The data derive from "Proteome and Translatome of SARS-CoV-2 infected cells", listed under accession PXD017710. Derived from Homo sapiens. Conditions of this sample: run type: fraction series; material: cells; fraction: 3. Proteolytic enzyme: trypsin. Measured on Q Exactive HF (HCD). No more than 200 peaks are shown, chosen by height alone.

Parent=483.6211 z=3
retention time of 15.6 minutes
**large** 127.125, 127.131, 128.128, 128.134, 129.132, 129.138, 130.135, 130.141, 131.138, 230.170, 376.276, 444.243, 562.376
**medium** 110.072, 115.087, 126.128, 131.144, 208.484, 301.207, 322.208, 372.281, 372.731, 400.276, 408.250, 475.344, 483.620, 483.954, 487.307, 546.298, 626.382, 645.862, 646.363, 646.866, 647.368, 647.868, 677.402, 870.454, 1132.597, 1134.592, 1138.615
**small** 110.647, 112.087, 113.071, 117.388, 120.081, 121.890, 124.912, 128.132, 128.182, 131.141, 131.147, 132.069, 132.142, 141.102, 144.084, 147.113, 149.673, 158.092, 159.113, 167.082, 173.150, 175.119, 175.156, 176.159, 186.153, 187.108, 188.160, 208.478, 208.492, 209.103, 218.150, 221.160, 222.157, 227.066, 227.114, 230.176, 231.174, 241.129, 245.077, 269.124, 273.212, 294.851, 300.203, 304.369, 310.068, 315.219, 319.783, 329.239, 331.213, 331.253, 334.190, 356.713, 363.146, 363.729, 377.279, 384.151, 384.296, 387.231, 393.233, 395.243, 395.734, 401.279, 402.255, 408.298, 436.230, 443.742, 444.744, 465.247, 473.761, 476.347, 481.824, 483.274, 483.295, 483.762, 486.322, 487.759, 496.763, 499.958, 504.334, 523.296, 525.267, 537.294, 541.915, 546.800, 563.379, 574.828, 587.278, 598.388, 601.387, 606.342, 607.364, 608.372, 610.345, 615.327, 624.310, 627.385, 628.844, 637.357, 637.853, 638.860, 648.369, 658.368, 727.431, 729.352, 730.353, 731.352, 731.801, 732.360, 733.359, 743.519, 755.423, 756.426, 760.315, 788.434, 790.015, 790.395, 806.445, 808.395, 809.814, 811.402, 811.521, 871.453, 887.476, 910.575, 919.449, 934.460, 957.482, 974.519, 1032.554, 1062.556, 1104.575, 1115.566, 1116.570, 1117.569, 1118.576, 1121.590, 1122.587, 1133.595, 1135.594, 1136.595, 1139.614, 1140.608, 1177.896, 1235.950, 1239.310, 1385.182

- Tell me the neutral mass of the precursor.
  1447.841 Da, i.e. (m/z − 1.00728) × 3.

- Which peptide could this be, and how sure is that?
  1. (+229.16)-AVSREDSVK(+229.16), probability 99%

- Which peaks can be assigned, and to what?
    112.087 imm R-17
  126.128 reporter ion
  127.125 reporter ion
  127.131 reporter ion
  128.128 reporter ion
  128.132 reporter ion
  128.134 reporter ion
  129.132 reporter ion
  129.138 reporter ion
  130.135 reporter ion
  130.141 reporter ion
  131.138 reporter ion
  131.141 reporter ion
  131.144 reporter ion
  131.147 reporter ion
  159.113 VS-28 internal
  187.108 VS internal
  227.066 ED-18 internal
  230.170 cleaved tag
  231.174 cleaved tag 13C
  245.077 ED internal
  273.212 a1
  301.207 b1
  322.208 b4^2+
  372.281 a2
  376.276 y1
  377.279 y1 13C
  400.276 b2
  401.279 b2 13C
  444.243 b6^2+
  444.744 b6^2+ 13C
  475.344 y2
  476.347 y2 13C
  483.620 precursor^3+
  483.954 precursor^3+ 13C
  487.307 b3
  487.759 b7^2+
  537.294 b8^2+
  562.376 y3
  563.379 y3 13C
  574.828 y8^2+
  626.382 b4-17
  627.385 b4-17 13C
  677.402 y4
  755.423 b5-17
  756.426 b5-17 13C
  788.434 y5-18
  806.445 y5
  870.454 b6-17
  871.453 b6-17 13C
  887.476 b6
  957.482 b7-17
  974.519 b7
  1032.554 y7-17

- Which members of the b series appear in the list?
  b1, b2, b3, b4, b6, b7 and b8.

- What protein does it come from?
  Heterogeneous nuclear ribonucleoprotein A3 (HNRNPA3, P51991), residues 110 to 118.

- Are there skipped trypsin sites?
  1 (after R4).